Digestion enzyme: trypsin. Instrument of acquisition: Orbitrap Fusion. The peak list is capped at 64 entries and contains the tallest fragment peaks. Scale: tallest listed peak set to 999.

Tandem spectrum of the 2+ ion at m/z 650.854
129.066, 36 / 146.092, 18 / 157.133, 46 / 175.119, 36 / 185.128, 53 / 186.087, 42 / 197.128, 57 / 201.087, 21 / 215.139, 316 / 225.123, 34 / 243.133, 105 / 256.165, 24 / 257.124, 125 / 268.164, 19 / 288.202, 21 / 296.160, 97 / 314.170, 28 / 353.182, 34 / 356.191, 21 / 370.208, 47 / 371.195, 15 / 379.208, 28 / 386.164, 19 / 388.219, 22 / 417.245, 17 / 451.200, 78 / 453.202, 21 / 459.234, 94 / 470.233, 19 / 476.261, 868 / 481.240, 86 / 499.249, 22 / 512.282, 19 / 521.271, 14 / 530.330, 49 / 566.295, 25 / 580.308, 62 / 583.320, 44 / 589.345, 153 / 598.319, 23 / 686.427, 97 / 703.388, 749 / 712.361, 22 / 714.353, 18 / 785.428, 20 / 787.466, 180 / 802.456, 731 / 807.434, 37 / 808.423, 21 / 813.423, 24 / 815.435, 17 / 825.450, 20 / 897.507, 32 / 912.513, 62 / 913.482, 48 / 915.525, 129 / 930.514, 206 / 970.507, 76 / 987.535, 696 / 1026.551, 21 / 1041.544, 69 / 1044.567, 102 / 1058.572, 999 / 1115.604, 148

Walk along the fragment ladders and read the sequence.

The neutral mass calculated from the precursor m/z 650.854 and charge 2+ is 1299.693 Da.

Here is the y series, read from the C-terminus and starting from water plus a proton (19.018):
y1 175.119: +156.101 = R
y3 379.208: +204.089 = possibly F + G (order not shown)
y4 476.261: +97.053 = P
y5 589.345: +113.084 = L/I
y6 703.388: +114.043 = N
y7 802.456: +99.068 = V
y8 930.514: +128.058 = Q
y9 987.535: +57.021 = G
y10 1058.572: +71.037 = A
End of the y ladder to MH+: 242.13 = possibly E + L/I, or K + N (order not shown)

b ladder, read from the N-terminal end, beginning with a proton (1.007):
b2 243.133: +242.126 = possibly E + L/I, or K + N (order not shown)
b3 314.170: +71.037 = A
b4 371.195: +57.025 = G
b5 499.249: +128.054 = Q
b6 598.319: +99.070 = V
b7 712.361: +114.042 = N
b8 825.450: +113.089 = L/I

These steps get as far as <gap 242.126>AGQVNLP<gap 204.089>R, leaving the gaps open. Mass does not tell L from I, so L stands for either.

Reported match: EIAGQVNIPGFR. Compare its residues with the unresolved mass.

242.126 = EI (calculated 242.127)
204.089 = GF (calculated 204.090)
Total: 1299.694 Da calculated, 1299.693 Da from the precursor.

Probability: 99%
Peak annotations: 129.066 is int. AG, 157.133 is int. IA-CO, 175.119 is y1, 185.128 is int. IA, 186.087 is int. GQ, 215.139 is a2, 225.123 is b2-H2O, 243.133 is b2, 257.124 is int. AGQ, 268.164 is int. IPG, 296.160 is b3-H2O, 314.170 is b3, 353.182 is b4-H2O, 356.191 is int. AGQV, 370.208 is int. IAGQ, 371.195 is b4, 379.208 is y3, 459.234 is y4-NH3, 476.261 is y4, 481.240 is b5-H2O, 499.249 is b5, 521.271 is y10-NH3 2+, 580.308 is b6-H2O, 589.345 is y5, 598.319 is b6, 703.388 is y6, 712.361 is b7, 785.428 is y7-NH3, 802.456 is y7, 807.434 is b8-H2O, 808.423 is b8-NH3, 825.450 is b8, 913.482 is y8-NH3, 930.514 is y8, 970.507 is y9-NH3, 987.535 is y9, 1041.544 is y10-NH3, 1058.572 is y10